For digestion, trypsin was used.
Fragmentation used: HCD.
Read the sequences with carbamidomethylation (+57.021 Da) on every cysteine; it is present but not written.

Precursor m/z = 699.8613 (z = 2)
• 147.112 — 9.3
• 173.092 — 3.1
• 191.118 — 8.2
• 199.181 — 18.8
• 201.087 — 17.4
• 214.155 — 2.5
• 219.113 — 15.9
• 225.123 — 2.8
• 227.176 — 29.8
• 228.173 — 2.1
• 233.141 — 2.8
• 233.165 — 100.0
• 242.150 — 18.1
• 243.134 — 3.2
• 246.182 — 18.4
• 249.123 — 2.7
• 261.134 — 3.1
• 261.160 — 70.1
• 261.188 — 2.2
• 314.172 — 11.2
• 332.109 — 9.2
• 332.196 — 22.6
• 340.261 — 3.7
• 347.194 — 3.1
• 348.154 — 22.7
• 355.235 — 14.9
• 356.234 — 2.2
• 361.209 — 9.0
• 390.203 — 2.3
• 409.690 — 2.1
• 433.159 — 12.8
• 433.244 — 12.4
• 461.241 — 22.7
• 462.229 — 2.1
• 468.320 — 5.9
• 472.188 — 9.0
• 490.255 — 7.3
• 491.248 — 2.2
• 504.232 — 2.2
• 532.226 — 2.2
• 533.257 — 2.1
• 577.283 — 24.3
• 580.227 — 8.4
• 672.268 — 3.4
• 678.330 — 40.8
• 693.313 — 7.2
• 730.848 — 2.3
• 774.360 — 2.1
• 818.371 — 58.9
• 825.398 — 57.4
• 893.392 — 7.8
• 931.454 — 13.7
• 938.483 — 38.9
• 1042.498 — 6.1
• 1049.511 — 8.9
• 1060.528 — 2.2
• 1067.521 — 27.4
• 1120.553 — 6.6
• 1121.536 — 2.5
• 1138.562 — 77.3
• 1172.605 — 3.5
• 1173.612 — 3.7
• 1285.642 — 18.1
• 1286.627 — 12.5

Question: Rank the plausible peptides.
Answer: IFAELFTSEDVK
Estimated confidence: confident
Other possibilities: none close

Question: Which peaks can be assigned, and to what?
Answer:
m/z 147.112: y(1)
m/z 246.182: y(2)
m/z 361.209: y(3)
m/z 490.255: y(4)
m/z 577.283: y(5)
m/z 678.330: y(6)
m/z 825.398: y(7)
m/z 938.483: y(8)
m/z 1067.521: y(9)
m/z 1138.562: y(10)
m/z 1285.642: y(11)
m/z 261.160: b(2)
m/z 332.196: b(3)
m/z 461.241: b(4)
m/z 228.173: y(2)-H2O
m/z 1049.511: y(9)-H2O
m/z 1120.553: y(10)-H2O
m/z 1121.536: y(10)-NH3
m/z 233.165: a(2)
m/z 433.244: a(4)
m/z 173.092: int(AE-CO)
m/z 191.118: int(FA-CO)
m/z 201.087: int(AE)
m/z 219.113: int(FA)
m/z 225.123: int(EL-H2O)
m/z 243.134: int(EL)
m/z 249.123: int(FT)
m/z 314.172: int(AEL)
m/z 332.109: int(SED)
m/z 348.154: int(FAE)
m/z 390.203: int(ELF)
m/z 433.159: int(TSED)
m/z 491.248: int(ELFT)
Probable co-eluting peptide: ILIQLPGMADAEK (2+, m/z 699.89): b(2) 227.176, b(3) 340.261, y(3) 347.194, b(4) 468.320, y(5) 533.257, y(8) 818.371, y(9) 931.454, y(11) 1172.605